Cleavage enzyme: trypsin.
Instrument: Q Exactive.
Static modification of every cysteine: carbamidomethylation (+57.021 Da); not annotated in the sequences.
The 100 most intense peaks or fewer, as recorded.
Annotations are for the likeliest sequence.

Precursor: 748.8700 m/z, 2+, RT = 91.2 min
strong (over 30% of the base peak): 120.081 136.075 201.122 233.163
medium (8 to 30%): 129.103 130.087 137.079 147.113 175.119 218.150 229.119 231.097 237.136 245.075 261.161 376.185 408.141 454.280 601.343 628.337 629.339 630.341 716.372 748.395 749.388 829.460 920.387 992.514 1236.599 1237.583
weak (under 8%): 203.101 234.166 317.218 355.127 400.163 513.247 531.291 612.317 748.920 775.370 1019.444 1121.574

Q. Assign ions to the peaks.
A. 120.08 [imm(F)]; 129.10 [y1-H2O+]; 130.09 [y1-NH3+]; 136.08 [imm(Y)]; 137.08 [imm(Y) iso1]; 147.11 [y1+]; 201.12 [y2-NH3+]; 218.15 [y2+]; 229.12 [internal LD]; 233.16 [a2+]; 234.17 [a2+ iso1]; 237.14 [internal HV]; 245.08 [internal DE]; 261.16 [b2+]; 317.22 [y3+]; 376.19 [b3+]; 400.16 [internal DFH]; 408.14 [internal DEY]; 454.28 [y4+]; 513.25 [internal LDFH]; 601.34 [y5+]; 716.37 [y6+]; 829.46 [y7+]; 992.51 [y8+]; 1121.57 [y9+]; 1236.60 [y10+]

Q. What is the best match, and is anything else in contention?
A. FLDEYLDFHVAK (almost certain)